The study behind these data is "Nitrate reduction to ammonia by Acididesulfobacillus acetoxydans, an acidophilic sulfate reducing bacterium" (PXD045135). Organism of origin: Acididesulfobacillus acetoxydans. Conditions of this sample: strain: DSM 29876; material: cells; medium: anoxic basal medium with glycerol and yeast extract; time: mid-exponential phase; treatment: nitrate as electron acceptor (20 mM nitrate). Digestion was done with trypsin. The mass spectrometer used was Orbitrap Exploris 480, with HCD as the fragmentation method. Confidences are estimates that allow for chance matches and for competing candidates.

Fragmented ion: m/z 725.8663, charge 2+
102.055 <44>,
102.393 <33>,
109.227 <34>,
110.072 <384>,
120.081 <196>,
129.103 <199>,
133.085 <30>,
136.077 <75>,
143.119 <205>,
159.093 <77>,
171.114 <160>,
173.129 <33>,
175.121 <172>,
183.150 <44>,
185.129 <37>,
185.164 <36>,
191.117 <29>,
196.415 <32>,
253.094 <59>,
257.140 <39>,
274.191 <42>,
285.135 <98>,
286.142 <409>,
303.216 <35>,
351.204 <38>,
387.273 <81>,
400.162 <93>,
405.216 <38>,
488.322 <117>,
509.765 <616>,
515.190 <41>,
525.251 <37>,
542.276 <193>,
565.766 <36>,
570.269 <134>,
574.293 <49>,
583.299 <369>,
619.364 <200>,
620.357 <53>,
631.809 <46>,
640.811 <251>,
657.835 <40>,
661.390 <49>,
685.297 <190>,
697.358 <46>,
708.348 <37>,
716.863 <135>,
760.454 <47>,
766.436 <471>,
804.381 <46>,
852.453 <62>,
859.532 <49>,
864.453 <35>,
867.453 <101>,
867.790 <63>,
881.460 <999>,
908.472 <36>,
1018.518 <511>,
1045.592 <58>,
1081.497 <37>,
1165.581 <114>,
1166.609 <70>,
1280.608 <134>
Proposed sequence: GLDFHDFMTLVR
Estimated probability: 99%
Other possibilities: nothing close
Mods: none
Chemical formula: C66H99N17O18S
Monoisotopic mass: 1449.7075 Da
Precursor error: +7.3 ppm
Intensity explained: 80%
Bond coverage: 11 of 11
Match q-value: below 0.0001
From protein: UDP-N-acetylmuramoylalanine--D-glutamate ligase (murD, A0A8S0X6Y9)
Position in protein: 372-383
Organism: Acididesulfobacillus acetoxydans
Neutral mass: 1449.718 Da
Order not shown by the fragments: none
Fragment annotation: 881.460 is y7; 509.765 is y8^2; 1018.518 is y8; 766.436 is y6; 286.142 is b3; 110.072 is immonium H; 583.299 is y9^2; 640.811 is y10^2; 143.119 is a2; 619.364 is y5; 120.081 is immonium F; 542.276 is a5; 685.297 is b6; 175.121 is y1; 171.114 is b2; 716.863 is precursor-H2O^2; 570.269 is b5; 1280.608 is y10; 488.322 is y4; 1165.581 is y9; 285.135 is internal FH; 400.162 is internal DFH; 387.273 is y3; 253.094 is internal HD; 574.293 is y9-H2O^2; 631.809 is y10-H2O^2; 697.358 is y11^2; 274.191 is y2; 515.190 is internal DFHD; 257.140 is internal FH-CO